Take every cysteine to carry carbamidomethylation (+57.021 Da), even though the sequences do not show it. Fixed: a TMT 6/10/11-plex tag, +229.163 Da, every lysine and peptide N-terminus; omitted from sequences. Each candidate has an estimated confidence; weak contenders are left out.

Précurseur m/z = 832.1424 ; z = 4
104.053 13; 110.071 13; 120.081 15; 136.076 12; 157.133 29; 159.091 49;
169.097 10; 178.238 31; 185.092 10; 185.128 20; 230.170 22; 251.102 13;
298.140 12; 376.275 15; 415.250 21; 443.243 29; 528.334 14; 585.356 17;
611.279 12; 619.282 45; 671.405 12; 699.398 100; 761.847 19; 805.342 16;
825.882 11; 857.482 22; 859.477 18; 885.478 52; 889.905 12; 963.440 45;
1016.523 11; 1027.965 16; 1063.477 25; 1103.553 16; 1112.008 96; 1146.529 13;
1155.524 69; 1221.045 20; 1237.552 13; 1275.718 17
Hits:
- GQLGNWMSPAEFQQAVDERFPGCMQGR: 99%
PTMs: only the fixed ones | Chemical formula: C140[13C]4H218N41[15N]O43S3 | Bond coverage: 15 of 26 | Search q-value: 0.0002 | From protein: phosphoenolpyruvate carboxykinase (GTP) (PCK2, A0ABI7ZXR9) | Residues whose order the peaks leave open: G1-Q2, A15-D17, E18-F20, P21-R27
Fragment ions:
104.053  immonium M
120.081  immonium F
159.091  immonium W
169.097  PA internal
185.092  SP internal
230.170  tag ion
298.140  PAE internal
415.250  b2
528.334  b3
585.356  b4
619.282  y10^2
671.405  a5
699.398  b5
761.847  y13^2
805.342  y7
825.882  y14^2
857.482  a6
885.478  b6
889.905  y15^2
963.440  y16^2
1016.523  b7
1027.965  y17^2
1063.477  y18^2
1103.553  b8
1112.008  y19^2
1146.529  y20-H2O^2
1155.524  y20^2
1221.045  y21^2
1237.552  y10

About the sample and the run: Sample from Felis catus. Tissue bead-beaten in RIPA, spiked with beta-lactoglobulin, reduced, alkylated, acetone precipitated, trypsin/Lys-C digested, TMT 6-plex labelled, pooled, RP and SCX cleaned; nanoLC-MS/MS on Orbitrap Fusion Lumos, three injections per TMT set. Sample details: material: kidney medulla. Digestion enzyme: trypsin. The instrument used was Orbitrap Fusion Lumos.